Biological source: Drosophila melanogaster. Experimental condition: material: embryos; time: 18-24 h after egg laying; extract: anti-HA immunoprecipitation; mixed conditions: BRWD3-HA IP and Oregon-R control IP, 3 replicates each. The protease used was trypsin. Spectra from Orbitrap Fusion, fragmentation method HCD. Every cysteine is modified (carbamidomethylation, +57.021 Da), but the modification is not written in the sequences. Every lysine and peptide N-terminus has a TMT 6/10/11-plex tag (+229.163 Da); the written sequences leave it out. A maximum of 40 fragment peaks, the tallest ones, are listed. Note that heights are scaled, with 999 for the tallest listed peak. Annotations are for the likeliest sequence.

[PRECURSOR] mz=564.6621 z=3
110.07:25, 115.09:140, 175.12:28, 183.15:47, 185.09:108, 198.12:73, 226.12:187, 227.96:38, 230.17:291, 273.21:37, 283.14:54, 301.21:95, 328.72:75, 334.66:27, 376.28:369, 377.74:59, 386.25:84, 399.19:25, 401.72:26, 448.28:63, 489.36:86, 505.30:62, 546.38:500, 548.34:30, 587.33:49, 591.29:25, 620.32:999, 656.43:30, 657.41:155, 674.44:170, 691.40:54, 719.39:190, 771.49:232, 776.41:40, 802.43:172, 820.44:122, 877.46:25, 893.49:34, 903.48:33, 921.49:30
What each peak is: {"376.28": "y1 +K", "489.36": "y2 +L", "546.38": "y3 +G", "674.44": "y4 +Q", "771.49": "y5 +P", "386.25": "y5^2+", "301.21": "b1 +A", "448.28": "b2 +F", "505.30": "b3 +G", "620.32": "b4 +D", "719.39": "b5 +V", "820.44": "b6 +T", "921.49": "b7 +T", "656.43": "y4-18", "657.41": "y4-17", "377.74": "y5-17^2+", "802.43": "b6-18", "903.48": "b7-18", "273.21": "a1", "691.40": "a5", "893.49": "a7", "198.12": "PQ-28 internal", "226.12": "PQ internal", "283.14": "PQG internal", "230.17": "whole tag"}
Proposed sequence: AFGDVTTPQGLK (prob. 99%)
Molecular formula: C71[13C]8H128N16[15N]2O22
Precursor error: -0.9 ppm
Share of listed intensity explained: 85%
Backbone bonds with an ion: 11 of 11
From protein: Probable elongation factor 1-beta (eEF1beta, O96827)
Protein positions: 2-13
Stretches of unproven order: none